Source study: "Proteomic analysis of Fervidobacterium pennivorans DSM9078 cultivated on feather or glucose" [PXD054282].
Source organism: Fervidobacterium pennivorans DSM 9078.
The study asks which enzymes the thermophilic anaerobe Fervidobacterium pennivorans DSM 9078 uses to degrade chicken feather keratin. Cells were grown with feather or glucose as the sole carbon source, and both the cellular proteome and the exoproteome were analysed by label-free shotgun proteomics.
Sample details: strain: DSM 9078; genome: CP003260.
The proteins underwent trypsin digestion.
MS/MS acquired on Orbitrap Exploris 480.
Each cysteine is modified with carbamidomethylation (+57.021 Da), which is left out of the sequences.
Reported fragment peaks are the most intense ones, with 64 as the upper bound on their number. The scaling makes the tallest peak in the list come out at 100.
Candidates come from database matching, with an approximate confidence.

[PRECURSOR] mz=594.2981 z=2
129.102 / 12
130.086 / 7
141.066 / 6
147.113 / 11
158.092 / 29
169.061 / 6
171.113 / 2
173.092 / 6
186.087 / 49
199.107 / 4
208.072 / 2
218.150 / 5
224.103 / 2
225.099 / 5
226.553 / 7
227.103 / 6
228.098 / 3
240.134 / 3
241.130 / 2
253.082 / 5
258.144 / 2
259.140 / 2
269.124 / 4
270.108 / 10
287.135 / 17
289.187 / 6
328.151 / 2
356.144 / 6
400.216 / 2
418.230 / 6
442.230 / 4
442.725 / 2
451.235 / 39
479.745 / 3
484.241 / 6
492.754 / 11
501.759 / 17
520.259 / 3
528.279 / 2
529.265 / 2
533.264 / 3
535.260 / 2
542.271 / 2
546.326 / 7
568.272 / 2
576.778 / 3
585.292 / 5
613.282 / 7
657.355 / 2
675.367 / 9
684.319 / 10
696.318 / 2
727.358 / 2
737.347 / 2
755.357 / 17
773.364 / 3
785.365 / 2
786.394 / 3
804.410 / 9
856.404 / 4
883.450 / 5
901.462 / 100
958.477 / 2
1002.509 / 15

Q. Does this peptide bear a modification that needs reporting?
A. Nope.

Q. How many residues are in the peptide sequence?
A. It contains 11 residues.

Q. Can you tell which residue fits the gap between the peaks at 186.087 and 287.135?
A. A residue mass of 101.048, that of threonine (T), matches the observed gap of 101.048.

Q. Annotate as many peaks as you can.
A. 147.113 -> y1, 218.150 -> y2, 289.187 -> y3, 418.230 -> y4, 546.326 -> y5, 675.367 -> y6, 804.410 -> y7, 901.462 -> y8, 451.235 -> y8++, 1002.509 -> y9, 501.759 -> y9++, 186.087 -> b2, 287.135 -> b3, 129.102 -> y1-H2O, 130.086 -> y1-NH3, 400.216 -> y4-H2O, 657.355 -> y6-H2O, 786.394 -> y7-H2O, 883.450 -> y8-H2O, 442.230 -> y8-H2O++, 442.725 -> y8-NH3++, 492.754 -> y9-H2O++, 169.061 -> b2-NH3, 269.124 -> b3-H2O, 270.108 -> b3-NH3, 158.092 -> a2, 259.140 -> a3, 585.292 -> parent-H2O++, 171.113 -> int TP-CO, 173.092 -> int AT, 199.107 -> int TP, 227.103 -> int PE, 240.134 -> int EK-H2O, 258.144 -> int EK, 328.151 -> int TPE, 356.144 -> int PEE, 484.241 -> int PEEK, 613.282 -> int PEEKE, 684.319 -> int PEEKEA

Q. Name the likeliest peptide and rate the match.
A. NATPEEKEAAK (0.99)

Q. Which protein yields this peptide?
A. Carbohydrate ABC transporter substrate-binding protein, CUT1 family (Ferpe_0504, H9UAU9), residues 308 to 318.

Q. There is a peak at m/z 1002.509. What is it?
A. m/z 1002.509 is y9: the last 9 residues (TPEEKEAAK), charge 1+.

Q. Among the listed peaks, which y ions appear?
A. y1, y2, y3, y4, y5, y6, y7, y8 and y9.